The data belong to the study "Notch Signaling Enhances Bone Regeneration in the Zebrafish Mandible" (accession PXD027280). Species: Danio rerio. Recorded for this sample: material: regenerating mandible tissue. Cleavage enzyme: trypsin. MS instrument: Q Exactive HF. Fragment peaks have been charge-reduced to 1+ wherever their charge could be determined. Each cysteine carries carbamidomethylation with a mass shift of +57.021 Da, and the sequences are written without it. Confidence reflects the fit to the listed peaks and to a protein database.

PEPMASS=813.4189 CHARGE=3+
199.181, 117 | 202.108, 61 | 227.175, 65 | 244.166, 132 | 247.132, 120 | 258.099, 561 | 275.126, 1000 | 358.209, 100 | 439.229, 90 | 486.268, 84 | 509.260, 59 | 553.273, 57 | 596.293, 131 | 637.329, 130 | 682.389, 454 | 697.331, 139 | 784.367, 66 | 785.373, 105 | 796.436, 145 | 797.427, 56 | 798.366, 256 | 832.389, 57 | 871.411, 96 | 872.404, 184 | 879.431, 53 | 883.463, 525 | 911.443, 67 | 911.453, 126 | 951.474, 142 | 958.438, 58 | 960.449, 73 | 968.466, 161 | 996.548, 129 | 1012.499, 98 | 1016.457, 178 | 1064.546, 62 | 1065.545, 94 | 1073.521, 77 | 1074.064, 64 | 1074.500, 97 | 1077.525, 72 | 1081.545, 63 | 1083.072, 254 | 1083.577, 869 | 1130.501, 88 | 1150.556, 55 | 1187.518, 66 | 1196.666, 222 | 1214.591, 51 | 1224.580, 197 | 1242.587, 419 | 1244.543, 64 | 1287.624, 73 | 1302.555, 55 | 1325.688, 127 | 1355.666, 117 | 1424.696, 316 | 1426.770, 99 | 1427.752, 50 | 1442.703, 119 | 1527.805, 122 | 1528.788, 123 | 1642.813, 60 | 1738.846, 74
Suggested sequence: HHPSTTHLTTELSLSNPVQNPK
Probability: 99%
Other possibilities: none found
Molecular formula: C105H168N32O35
Theoretical neutral mass: 2437.2350 Da
Error: -0.0 ppm
Explained intensity: 59%
Bonds covered: 13 of 21
Protein match: Si:dkey-151j17.4 (lgals4, A0A0R4II06)
Order not shown by the fragments: P3-H7, T10-E11, P17-V18, P21-K22
Assignments: 244.166 [y2]; 247.132 [a2]; 275.126 [b2]; 358.209 [y3]; 439.229 [internal-NPVQ]; 486.268 [y4]; 637.329 [internal-PSTTHL]; 682.389 [y6]; 796.436 [y7]; 798.366 [b7]; 883.463 [y8]; 911.453 [b8]; 996.548 [y9]; 1012.499 [b9]; 1083.577 [y10]; 1196.666 [y11]; 1214.591 [a11]; 1224.580 [b11-H2O]; 1242.587 [b11]; 1355.666 [b12]; 1424.696 [b13-H2O]; 1442.703 [b13]; 1527.805 [y14]; 1642.813 [b15]; 1738.846 [b16-H2O]